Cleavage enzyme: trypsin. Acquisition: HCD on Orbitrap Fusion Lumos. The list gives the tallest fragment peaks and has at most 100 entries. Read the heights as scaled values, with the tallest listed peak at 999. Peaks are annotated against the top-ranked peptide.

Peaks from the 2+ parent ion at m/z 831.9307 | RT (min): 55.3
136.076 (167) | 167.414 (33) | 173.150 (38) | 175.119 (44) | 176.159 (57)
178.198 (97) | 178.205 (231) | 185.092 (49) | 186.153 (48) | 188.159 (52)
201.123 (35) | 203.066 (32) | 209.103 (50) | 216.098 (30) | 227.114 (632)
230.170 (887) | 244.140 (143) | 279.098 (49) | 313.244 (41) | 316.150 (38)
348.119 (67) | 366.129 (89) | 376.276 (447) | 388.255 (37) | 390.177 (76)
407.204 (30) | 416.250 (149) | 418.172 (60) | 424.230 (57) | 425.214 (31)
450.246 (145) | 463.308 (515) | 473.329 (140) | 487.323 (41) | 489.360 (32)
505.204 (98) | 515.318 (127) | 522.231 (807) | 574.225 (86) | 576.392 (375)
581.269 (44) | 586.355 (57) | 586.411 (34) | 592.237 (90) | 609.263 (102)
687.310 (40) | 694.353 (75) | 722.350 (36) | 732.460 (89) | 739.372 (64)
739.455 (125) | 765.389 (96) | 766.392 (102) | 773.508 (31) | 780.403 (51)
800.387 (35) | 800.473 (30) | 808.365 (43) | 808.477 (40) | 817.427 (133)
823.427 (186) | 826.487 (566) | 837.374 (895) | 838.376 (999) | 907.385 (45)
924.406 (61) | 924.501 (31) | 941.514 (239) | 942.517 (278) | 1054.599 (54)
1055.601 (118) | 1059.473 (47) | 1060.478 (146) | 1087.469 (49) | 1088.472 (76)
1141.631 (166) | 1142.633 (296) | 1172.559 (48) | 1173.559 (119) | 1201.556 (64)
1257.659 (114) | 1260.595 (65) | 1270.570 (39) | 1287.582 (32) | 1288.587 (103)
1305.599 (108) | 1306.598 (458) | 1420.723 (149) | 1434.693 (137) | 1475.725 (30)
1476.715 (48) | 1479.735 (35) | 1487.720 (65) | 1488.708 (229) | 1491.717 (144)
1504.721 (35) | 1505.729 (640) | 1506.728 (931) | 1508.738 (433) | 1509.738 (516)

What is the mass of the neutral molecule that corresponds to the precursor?
1661.847 Da. Working: subtract the proton mass 1.00728 from the m/z, then multiply by 2.

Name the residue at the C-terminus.
K = lysine.

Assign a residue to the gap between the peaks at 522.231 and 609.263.
Observed difference: 87.032. Matching residue: serine (S). Residue mass: 87.032.

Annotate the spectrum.
imm(Y) = 136.076 | b2-17 = 227.114 | tag ion = 230.170 | b2 = 244.140 | int. DSI = 316.150 | int. YDS-18 = 348.119 | int. YDS = 366.129 | y1 = 376.276 | b3-17 = 390.177 | b3 = 407.204 | y2 = 463.308 | b4-17 = 505.204 | b4 = 522.231 | y3 = 576.392 | a5 = 581.269 | b5-17 = 592.237 | b5 = 609.263 | a6 = 694.353 | b6 = 722.350 | y4 = 739.455 | y5-18 = 808.477 | y5 = 826.487 | b7 = 837.374 | b8-17 = 907.385 | b8 = 924.406 | y6 = 941.514 | y6 13C = 942.517 | y7 = 1054.599 | a9 = 1059.473 | b9 = 1087.469 | y8 = 1141.631 | b11-17 = 1270.570 | b11 = 1287.582

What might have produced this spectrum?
{"SRYDSIDSYLSK(tmt)": 0.99}